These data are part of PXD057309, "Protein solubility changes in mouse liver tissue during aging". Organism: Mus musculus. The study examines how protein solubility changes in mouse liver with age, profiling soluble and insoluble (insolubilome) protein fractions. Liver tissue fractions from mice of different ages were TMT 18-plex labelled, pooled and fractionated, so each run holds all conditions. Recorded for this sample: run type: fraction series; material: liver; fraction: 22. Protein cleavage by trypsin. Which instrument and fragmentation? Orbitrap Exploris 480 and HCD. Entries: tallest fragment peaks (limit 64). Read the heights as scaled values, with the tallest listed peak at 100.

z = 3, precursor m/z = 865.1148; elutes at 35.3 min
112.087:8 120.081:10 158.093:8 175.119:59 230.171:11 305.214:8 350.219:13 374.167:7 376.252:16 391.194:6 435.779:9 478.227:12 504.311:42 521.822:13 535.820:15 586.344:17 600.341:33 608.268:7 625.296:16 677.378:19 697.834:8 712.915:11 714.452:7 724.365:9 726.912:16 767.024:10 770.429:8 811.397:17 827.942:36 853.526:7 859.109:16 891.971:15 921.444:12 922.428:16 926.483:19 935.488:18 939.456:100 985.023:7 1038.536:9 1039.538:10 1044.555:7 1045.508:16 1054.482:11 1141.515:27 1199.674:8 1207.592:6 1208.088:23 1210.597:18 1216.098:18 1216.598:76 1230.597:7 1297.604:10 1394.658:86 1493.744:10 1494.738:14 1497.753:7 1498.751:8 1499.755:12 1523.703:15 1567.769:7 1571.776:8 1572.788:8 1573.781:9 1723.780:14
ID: [+304.2071]-AQPLRAEEPGVSDQSVFSSER
How sure: 0.99
Modified residues: a TMTpro tag on the N-terminus; Formula: C104[13C]7H178N30[15N]2O39; Theoretical neutral mass: 2592.3104 Da; Share of listed intensity explained: 70%; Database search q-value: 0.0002; Source protein: Lamina-associated polypeptide 2, isoforms alpha/zeta (Tmpo, Q61033); Location: 335-355; Species: Mus musculus
Ion assignments:
ion	m/z
y1	175.119
y3	391.194
y4	478.227
y5	625.296
y6	724.365
y7	811.397
y8	939.456
y9	1054.482
y10	1141.515
y12	1297.604
y13	1394.658
y13++	697.834
y14	1523.703
y16	1723.780
y19++	1045.508
b1	376.252
b2	504.311
b4	714.452
b5++	435.779
b7++	535.820
b8	1199.674
b8++	600.341
b10++	677.378
b11++	726.912
b12++	770.429
b13++	827.942
b14++	891.971
b15++	935.488
b16++	985.023
y1-NH3	158.093
y3-NH3	374.167
y5-NH3	608.268
y8-H2O	921.444
y8-NH3	922.428
b5-NH3	853.526
b15-H2O++	926.483
precursor-H2O+++	859.109
imm(R-NH3)	112.087
imm(F)	120.081
tag ion	305.214